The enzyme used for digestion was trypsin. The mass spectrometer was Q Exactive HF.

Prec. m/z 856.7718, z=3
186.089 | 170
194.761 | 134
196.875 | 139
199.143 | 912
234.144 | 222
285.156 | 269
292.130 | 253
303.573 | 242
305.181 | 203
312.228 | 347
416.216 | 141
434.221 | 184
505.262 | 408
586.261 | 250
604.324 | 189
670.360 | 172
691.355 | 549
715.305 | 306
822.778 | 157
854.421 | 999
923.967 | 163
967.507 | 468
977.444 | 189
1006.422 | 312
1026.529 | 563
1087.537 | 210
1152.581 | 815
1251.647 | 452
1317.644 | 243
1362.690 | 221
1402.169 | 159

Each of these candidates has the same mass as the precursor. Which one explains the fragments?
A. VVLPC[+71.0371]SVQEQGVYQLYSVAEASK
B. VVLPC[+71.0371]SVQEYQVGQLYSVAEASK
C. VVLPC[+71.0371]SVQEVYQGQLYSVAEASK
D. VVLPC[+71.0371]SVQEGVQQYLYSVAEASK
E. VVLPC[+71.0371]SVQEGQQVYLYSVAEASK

Answer B: VVLPC[+71.0371]SVQEYQVGQLYSVAEASK. For the b and y ions, the match counts are 12 for A, 15 for B, 13 for C, 12 for D and 12 for E.

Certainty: 99%
Ions assigned: GQ internal = 186.089; b(2) = 199.143; y(2) = 234.144; QVG internal = 285.156; YQ internal = 292.130; y(3) = 305.181; b(3) = 312.228; y(4)-H2O = 416.216; y(4) = 434.221; y(5) = 505.262; PC[+71.0371]SVQ internal = 586.261; y(6) = 604.324; b(6) = 670.360; y(7) = 691.355; PC[+71.0371]SVQE internal = 715.305; y(8) = 854.421; y(9) = 967.507; b(9) = 1026.529; y(11) = 1152.581; y(12) = 1251.647; b(11) = 1317.644; y(13)-NH3 = 1362.690